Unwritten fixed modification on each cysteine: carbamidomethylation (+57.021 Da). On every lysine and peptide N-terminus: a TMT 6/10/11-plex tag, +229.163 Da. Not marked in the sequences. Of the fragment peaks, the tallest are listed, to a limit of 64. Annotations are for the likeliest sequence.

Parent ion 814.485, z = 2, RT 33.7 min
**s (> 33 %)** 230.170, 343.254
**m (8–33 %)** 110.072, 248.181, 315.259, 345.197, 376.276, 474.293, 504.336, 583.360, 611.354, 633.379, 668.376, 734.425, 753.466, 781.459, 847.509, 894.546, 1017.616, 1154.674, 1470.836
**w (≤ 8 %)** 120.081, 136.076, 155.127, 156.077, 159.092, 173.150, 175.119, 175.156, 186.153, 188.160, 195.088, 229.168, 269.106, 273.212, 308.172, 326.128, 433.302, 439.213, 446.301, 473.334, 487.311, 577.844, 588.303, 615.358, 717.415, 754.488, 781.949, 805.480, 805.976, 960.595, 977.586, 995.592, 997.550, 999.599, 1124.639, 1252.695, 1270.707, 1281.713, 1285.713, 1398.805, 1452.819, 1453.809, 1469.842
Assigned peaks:
110.072  imm. H
195.088  int HG
230.170  whole tag
269.106  int MH
308.172  int HGI
315.259  a(1)
326.128  int MHG
343.254  b(1)
376.276  y(1)
439.213  int MHGI
446.301  a(2)
474.293  b(2)
487.311  y(2)-NH3
504.336  y(2)
577.844  y(8)++
583.360  a(3)
611.354  b(3)
633.379  y(3)
668.376  b(4)
734.425  y(4)
753.466  a(5)
781.459  b(5)
805.480  parent-H2O++
805.976  parent-NH3++
847.509  y(5)
894.546  b(6)
960.595  y(6)
977.586  b(7)-H2O
995.592  b(7)
999.599  y(7)-H2O
1017.616  y(7)
1124.639  b(8)
1154.674  y(8)
1252.695  b(9)
1285.713  y(9)
Candidate peptides:
1. LMHGILTEQK | 0.99
PTMs: only the fixed ones; Molecular formula: C67[13C]8H128N16[15N]2O19S; Explained intensity: 76%; Source protein: Estradiol 17-beta-dehydrogenase 11 (HSD17B11, Q8NBQ5); Taxon: Homo sapiens; Measured neutral mass: 1626.955 Da; Residues whose order the peaks leave open: none

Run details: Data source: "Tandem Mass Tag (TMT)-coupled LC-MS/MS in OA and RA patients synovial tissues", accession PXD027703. The sample material stems from Homo sapiens. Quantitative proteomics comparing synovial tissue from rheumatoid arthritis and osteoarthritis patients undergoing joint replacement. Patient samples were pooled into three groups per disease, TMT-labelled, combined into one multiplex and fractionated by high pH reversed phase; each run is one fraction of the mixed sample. The sample: run type: fraction series; material: synovial tissue; mixed groups: rheumatoid arthritis pools and osteoarthritis pools; extract: high pH reversed-phase peptide fraction. Enzyme used for proteolysis: trypsin. Instrument: Q Exactive; fragmentation: HCD.